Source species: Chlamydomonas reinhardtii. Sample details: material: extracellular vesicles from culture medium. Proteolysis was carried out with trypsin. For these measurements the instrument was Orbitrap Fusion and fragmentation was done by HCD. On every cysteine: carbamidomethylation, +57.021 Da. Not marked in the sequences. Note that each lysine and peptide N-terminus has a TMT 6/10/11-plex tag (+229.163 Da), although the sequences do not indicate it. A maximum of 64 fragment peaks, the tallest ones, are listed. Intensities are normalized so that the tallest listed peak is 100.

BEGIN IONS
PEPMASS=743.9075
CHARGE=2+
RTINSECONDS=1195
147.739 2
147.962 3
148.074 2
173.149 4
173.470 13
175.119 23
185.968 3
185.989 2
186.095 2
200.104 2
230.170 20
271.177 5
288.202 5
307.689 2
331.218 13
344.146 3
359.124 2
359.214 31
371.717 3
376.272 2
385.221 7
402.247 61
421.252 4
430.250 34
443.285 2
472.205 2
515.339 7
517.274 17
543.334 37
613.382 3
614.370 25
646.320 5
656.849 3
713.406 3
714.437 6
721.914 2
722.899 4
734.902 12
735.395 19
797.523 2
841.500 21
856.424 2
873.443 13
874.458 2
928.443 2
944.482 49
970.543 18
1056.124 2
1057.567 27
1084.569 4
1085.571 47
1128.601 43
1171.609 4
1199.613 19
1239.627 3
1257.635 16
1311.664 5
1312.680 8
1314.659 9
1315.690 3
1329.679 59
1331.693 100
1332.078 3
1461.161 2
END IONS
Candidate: EAIAQVEDNIR (0.99)
Modified residues: only the fixed ones
Molecular formula: C60[13C]4H108N17[15N]O22
Calculated mass: 1485.7990 Da
Precursor mass error: +1.0 ppm
Intensity explained: 66%
Cleavages seen: 9 of 10
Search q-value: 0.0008
Source protein: Uncharacterized protein (CHLRE_17g721250v5, A0A2K3CQB1)
Position in protein: 183-193
Taxon: Chlamydomonas reinhardtii
Measured neutral mass: 1485.800 Da
Peak assignments: {"175.12": "y1", "200.10": "int(AQ)", "230.17": "tag ion", "271.18": "y2-NH3", "288.20": "y2", "331.22": "a1", "344.15": "int(VED)", "359.21": "b1", "385.22": "y3-NH3", "402.25": "y3", "430.25": "b2", "472.21": "int(QVED)", "515.34": "a3", "517.27": "y4", "543.33": "b3", "614.37": "b4", "646.32": "y5", "734.90": "p-H2O 2+", "735.40": "p-NH3 2+", "841.50": "b6", "856.42": "y7-NH3", "873.44": "y7", "944.48": "y8", "970.54": "b7", "1057.57": "y9", "1085.57": "b8", "1128.60": "y10", "1199.61": "b9"}